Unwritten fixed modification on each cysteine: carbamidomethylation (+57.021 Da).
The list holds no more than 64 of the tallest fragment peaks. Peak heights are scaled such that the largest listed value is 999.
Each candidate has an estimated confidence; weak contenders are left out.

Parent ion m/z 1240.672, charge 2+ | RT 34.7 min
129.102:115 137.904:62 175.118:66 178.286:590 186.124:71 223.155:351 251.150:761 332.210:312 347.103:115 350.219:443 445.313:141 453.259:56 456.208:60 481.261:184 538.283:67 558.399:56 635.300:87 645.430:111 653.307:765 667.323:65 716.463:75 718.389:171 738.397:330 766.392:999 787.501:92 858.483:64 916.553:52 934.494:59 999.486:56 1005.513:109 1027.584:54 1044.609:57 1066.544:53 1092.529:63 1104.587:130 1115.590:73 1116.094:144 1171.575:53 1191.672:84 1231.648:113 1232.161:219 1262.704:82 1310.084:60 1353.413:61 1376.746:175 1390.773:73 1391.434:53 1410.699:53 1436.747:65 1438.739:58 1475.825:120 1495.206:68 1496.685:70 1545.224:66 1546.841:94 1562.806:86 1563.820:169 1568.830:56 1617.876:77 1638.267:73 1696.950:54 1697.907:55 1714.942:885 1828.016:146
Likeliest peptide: HLVMGDIPAAVNAFQEAASLLGKK (confidence 0.99)
Theoretical neutral mass: 2479.3257 Da | Matched intensity: 77% | Protein: Nuclear autoantigenic sperm protein (Nasp, Q99MD9) | Location: 53-76 | Organism: Mus musculus | Measured neutral mass: 2479.329 Da | Stretches of unproven order: H1-L2, L21-K24
What each peak is:
129.102: y1-H2O
186.124: int. GK
223.155: a2
251.150: b2
332.210: b3-H2O
350.219: b3
445.313: y4
481.261: b4
538.283: b5
558.399: y5
635.300: b6-H2O
645.430: y6
653.307: b6
716.463: y7
738.397: a7
766.392: b7
787.501: y8
916.553: y9
934.494: b9
1005.513: b10
1027.584: y10-NH3
1044.609: y10
1066.544: b21-NH3++
1104.587: b11
1115.590: y22++
1116.094: y22++ isotope
1191.672: y11
1231.648: precursor-H2O++
1232.161: precursor-NH3++
1262.704: y12
1376.746: y13
1436.747: b14
1475.825: y14
1546.841: y15
1617.876: y16
1696.950: y17-H2O
1697.907: y17-NH3
1714.942: y17
1828.016: y18

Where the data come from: Species: Mus musculus. Conditions of this sample: material: chromatoid body from testis; genotype: Smg6 germ-cell conditional knockout (Ngn3-Cre); extract: DDX4 immunoprecipitation (chromatoid body isolation). The digesting enzyme was trypsin. Mass spectrometer LTQ Orbitrap Elite, fragmentation HCD.